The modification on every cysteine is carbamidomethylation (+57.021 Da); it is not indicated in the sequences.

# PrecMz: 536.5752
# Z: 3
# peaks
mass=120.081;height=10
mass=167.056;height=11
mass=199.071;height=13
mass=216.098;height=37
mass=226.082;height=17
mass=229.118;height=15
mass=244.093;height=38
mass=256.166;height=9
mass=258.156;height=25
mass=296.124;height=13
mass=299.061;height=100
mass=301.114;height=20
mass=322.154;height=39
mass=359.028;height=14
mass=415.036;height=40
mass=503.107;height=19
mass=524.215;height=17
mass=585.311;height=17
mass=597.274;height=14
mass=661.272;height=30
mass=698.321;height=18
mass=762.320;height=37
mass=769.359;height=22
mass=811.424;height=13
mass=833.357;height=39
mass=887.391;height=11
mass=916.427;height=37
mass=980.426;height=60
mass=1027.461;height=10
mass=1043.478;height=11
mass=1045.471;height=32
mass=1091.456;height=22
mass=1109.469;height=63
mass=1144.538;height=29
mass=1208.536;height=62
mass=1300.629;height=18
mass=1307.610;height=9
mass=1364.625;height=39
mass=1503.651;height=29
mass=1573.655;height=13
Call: NEGVVEFATHSDM(ox)R (0.99)
Modified residues: oxidation on M13; Monoisotopic mass: 1606.7046 Da; Intensity explained: 71%; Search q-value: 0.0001; Observed mass: 1606.704 Da; Order taken from the database: N1-E2, S11-D12, M13-R14
Labelled peaks: 120.08 imm. F; 216.10 a2; 226.08 b2-H2O; 229.12 internal VE; 244.09 b2; 256.17 internal GVV; 258.16 y2-CH4SO; 301.11 b3; 322.15 y2; 524.22 y4; 597.27 y5-CH4SO; 661.27 y5; 698.32 y6-CH4SO; 762.32 y6; 769.36 y7-CH4SO; 833.36 y7; 916.43 y8-CH4SO; 980.43 y8; 1045.47 y9-CH4SO; 1091.46 y9-H2O; 1109.47 y9; 1144.54 y10-CH4SO; 1208.54 y10; 1300.63 y12-CH4SO; 1307.61 y11; 1364.63 y12

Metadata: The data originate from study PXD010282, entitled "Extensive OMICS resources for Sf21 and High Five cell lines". Organisms in this study: Spodoptera frugiperda and Trichoplusia ni. Sample conditions: strain: High Five; material: cells; extract: tryptic peptides, high pH reversed-phase prefractionated; method: MaxQuant Andromeda peak list, HCD FTMS. The digestion used trypsin. Fragments with a clear isotope pattern were recalculated as singly charged ions.